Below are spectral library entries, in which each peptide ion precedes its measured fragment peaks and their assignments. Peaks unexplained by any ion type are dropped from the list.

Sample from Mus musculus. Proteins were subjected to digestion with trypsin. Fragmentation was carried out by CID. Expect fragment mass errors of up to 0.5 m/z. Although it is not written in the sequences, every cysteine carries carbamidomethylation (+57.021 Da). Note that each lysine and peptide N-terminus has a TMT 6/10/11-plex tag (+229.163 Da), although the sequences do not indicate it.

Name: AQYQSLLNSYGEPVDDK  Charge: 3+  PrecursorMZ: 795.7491
#1 376.2 ... 12 "y1"
#2 401.6 ... 25 "y5++"
#3 576.4 ... 13 "y8++"
#4 606.1 ... 15 "y3"
#5 617.7 ... 18 "b9++"
#6 690.3 ... 100 "b10-H2O++"
#7 699.4 ... 16 "b10++"
#8 727.7 ... 22 "b11++"
#9 802.2 ... 91 "y5"
#10 803.2 ... 21 "y5 isotope"
#11 931.3 ... 14 "y6"
#12 988.2 ... 34 "y7"
#13 1033.3 ... 14 "b7"
#14 1147.5 ... 16 "b8"
Conf.: 0.99